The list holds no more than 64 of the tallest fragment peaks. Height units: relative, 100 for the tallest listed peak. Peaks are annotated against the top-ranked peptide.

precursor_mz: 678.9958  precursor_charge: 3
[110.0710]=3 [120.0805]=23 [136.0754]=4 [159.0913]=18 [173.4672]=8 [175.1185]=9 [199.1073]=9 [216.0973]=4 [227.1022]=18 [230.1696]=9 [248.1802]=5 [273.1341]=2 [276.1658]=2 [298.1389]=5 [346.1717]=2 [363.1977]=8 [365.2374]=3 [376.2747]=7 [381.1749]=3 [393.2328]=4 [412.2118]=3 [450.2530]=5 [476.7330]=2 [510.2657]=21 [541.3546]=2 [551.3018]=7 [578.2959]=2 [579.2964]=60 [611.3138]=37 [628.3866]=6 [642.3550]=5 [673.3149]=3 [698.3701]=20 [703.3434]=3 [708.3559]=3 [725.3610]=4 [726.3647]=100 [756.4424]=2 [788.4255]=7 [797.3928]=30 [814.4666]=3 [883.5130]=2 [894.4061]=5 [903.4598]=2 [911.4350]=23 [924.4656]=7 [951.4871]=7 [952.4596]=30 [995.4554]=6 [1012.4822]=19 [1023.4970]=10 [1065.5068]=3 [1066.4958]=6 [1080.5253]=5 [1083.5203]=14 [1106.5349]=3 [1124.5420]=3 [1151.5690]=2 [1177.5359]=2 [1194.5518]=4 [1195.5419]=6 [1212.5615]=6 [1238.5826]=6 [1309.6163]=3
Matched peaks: 120.0805 [Imm-F]; 136.0754 [Imm-Y]; 159.0913 [Imm-W]; 175.1185 [y(1)]; 199.1073 [internal PE-28]; 216.0973 [internal TN]; 227.1022 [internal PE]; 230.1696 [intact tag]; 276.1658 [y(2)]; 298.1389 [internal PEA]; 346.1717 [y(3)-17]; 363.1977 [y(3)]; 365.2374 [a(1)]; 393.2328 [b(1)]; 450.2530 [b(2)]; 510.2657 [y(4)]; 551.3018 [a(3)]; 579.2964 [b(3)]; 611.3138 [y(5)]; 673.3149 [precursor-17^3+]; 698.3701 [a(4)]; 708.3559 [b(4)-18]; 726.3647 [b(4)]; 797.3928 [y(6)]; 894.4061 [y(7)-17]; 911.4350 [y(7)]; 924.4656 [a(6)]; 952.4596 [b(6)]; 995.4554 [y(8)-17]; 1012.4822 [y(8)]; 1023.4970 [b(7)]; 1065.5068 [y(9)-18]; 1066.4958 [y(9)-17]; 1083.5203 [y(9)]; 1106.5349 [b(8)-18]; 1124.5420 [b(8)]; 1194.5518 [y(10)-18]; 1195.5419 [y(10)-17]; 1212.5615 [y(10)]; 1238.5826 [b(9)]; 1309.6163 [y(11)]
Best hit: (tmt)-YGEFPEATNWTFSTR (prob. 99%)
Mass error: -1.5 ppm; Intensity explained: 86%; Cleavages seen: 14 of 14; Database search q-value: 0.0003; Protein's organism: Chaetomium thermophilum; Order not fixed by the main ion series: none

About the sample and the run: Organism of origin: Thermochaetoides thermophila. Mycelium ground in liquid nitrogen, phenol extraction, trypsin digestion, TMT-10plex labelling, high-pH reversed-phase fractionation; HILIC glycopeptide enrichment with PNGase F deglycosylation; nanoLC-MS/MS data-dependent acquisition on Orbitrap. The sample: strain: CGMCC 3.17990; material: mycelium; medium: CCM medium; time: 3 days growth; temperature: 30, 50 and 55 °C mixed in one TMT set; fraction: 6. Protease used: trypsin. Run on Q Exactive Plus, fragmented with HCD.